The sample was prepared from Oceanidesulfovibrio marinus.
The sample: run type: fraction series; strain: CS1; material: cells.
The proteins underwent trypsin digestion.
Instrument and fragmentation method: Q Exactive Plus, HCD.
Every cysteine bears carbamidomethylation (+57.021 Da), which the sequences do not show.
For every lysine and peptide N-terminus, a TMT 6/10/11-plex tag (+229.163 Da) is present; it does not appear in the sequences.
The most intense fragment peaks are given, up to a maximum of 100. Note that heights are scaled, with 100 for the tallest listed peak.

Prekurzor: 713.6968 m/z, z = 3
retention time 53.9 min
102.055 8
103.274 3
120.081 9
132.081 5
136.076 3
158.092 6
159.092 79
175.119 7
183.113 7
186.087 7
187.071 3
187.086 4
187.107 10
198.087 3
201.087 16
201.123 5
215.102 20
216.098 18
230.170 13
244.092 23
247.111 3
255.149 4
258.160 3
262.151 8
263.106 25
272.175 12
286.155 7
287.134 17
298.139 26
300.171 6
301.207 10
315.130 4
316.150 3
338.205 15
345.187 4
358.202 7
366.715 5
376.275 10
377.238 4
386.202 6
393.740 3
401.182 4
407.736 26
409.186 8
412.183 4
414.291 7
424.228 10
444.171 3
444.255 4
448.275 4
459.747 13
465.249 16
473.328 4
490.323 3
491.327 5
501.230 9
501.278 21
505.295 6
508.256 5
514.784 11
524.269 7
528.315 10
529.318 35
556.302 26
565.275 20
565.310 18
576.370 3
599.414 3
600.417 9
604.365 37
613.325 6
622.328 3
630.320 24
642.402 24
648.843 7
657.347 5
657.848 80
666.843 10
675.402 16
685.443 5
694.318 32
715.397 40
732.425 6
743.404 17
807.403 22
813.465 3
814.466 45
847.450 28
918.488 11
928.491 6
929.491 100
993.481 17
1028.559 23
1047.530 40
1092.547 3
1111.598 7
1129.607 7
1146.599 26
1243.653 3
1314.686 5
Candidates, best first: {"AFGVAGDAEVWLEGVM[+15.9949]SR": "99%"}
PTMs: oxidation on M16 | Chemical formula: C92[13C]4H148N23[15N]O29S | Calculated mass: 2138.0669 Da | Error: +0.8 ppm | Explained intensity: 38% | Bond coverage: 17 of 17 | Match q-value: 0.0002 | Protein match: inorganic diphosphatase (DQK91_20870, A0A6M4XCM7) | Residues: 274-291 | Measured neutral mass: 2138.069 Da
Peak annotations: 175.119 [y1], 262.151 [y2], 409.186 [y3], 508.256 [y4], 565.275 [y5], 694.318 [y6], 807.403 [y7], 993.481 [y8], 1092.547 [y9], 301.207 [b1], 448.275 [b2], 505.295 [b3], 604.365 [b4], 675.402 [b5], 732.425 [b6], 847.450 [b7], 918.488 [b8], 1047.530 [b9], 1146.599 [b10], 158.092 [y1-17], 345.187 [y3-64], 444.255 [y4-64], 501.278 [y5-64], 630.320 [y6-64], 743.404 [y7-64], 576.370 [a4], 244.092 [int. AGD], 315.130 [int. AGDA], 102.055 [immonium E], 120.081 [immonium F], 159.092 [immonium W], 230.170 [cleaved tag]